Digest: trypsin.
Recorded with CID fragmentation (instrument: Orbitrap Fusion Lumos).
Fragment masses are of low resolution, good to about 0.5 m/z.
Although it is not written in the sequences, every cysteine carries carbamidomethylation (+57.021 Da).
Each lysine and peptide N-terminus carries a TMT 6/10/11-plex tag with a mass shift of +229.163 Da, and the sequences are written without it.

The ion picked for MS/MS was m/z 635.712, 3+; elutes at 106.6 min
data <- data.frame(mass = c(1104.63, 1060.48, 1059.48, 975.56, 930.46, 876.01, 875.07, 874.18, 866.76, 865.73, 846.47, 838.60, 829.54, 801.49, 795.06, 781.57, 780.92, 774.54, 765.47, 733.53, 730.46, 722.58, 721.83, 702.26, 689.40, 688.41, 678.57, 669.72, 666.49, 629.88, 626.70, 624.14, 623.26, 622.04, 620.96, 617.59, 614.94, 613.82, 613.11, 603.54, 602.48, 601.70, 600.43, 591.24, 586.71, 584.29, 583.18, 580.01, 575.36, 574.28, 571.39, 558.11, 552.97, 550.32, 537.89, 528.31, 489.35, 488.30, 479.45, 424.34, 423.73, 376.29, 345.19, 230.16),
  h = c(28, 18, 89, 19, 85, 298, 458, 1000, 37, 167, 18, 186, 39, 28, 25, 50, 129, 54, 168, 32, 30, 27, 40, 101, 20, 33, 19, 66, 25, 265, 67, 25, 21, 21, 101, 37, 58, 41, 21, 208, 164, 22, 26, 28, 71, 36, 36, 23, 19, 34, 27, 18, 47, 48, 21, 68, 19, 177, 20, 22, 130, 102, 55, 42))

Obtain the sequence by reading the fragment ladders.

The neutral mass is 1904.114 Da for the 3+ precursor at m/z 635.712.

Start at 19.018 (water plus a proton) and follow the y series from the C-terminus:
y1 376.29: +357.27 = K(+229.16)
y2 733.53: +357.24 = K(+229.16)
y(n) 1104.63: +371.10 = an unassigned stretch
What is left from the last y ion to MH+: 800.49 = an unassigned stretch

For the b series, read from the N-terminus and start from a proton (1.007):
b1 345.19: +344.18 = D with the terminal +229.16
b3 574.28: +229.09 = maybe D + N, or Q + T; order not shown
b4 702.26: +127.98 = Q
b5 801.49: +99.23 = V
b6 930.46: +128.97 = E
b7 1059.48: +129.02 = E
How far from the last b ion to MH+ minus water? 827.63 = an unassigned stretch

The complement of y 733.53 lies 113.12 from b 1059.48: L/I

Combined: D{229.09}QVEELKK. These steps give only the mass of each gap. Leu and Ile weigh the same, so both are written L.

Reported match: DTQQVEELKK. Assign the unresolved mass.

TQ weighs 229.106, for the gap of 229.09.
Peptide mass: 1904.119 Da (calculated).

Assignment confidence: 99%
Labelled peaks:
y1: 376.29
y2: 733.53
y3²⁺: 423.73
y4²⁺: 488.30
y5: 1104.63
y5²⁺: 552.97
y6²⁺: 602.48
y7²⁺: 666.49
y8²⁺: 730.46
y9²⁺: 780.92
b1: 345.19
b3: 574.28
b4: 702.26
b5: 801.49
b6: 930.46
b7: 1059.48
b9²⁺: 765.47
y3-NH3: 829.54
p-H2O³⁺: 629.88
b7+i: 1060.48